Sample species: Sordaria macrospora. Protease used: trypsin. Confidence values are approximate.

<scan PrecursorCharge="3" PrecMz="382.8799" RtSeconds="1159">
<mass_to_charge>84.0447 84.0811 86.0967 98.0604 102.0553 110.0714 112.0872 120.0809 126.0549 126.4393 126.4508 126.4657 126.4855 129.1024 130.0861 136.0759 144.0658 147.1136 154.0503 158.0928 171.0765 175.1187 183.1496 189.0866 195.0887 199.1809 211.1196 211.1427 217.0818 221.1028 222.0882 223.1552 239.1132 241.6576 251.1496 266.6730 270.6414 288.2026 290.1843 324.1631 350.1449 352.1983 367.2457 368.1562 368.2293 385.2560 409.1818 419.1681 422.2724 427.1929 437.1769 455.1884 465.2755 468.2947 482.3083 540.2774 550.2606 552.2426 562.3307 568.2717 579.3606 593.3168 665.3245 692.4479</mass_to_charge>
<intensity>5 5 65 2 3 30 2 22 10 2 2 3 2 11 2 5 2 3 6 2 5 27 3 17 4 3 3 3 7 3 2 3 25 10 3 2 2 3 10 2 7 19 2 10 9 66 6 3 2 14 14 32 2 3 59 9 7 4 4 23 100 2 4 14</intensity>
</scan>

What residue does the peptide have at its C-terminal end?
Arginine, written R.

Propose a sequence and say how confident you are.
SETHIPPPIR [99%]

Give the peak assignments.
y1	175.1187
y2	288.2026
y3	385.2560
y4	482.3083
y4++	241.6576
y5	579.3606
y5++	290.1843
y6	692.4479
b2	217.0818
b4	455.1884
b5	568.2717
b6	665.3245
y1-NH3	158.0928
y3-H2O	367.2457
y3-NH3	368.2293
y5-NH3	562.3307
b4-H2O	437.1769
b5-H2O	550.2606
b6-H2O++	324.1631
a2	189.0866
a4	427.1929
a5	540.2774
internal IP-CO	183.1496
internal TH-CO	211.1196
internal IP	211.1427
internal TH-H2O	221.1028
internal HI-CO	223.1552
internal TH	239.1132
internal HI	251.1496
internal ETH-H2O	350.1449
internal THI	352.1983
internal ETH	368.1562
E-H2O immonium	84.0447
L/I immonium	86.0967
E immonium	102.0553
H immonium	110.0714
R-NH3 immonium	112.0872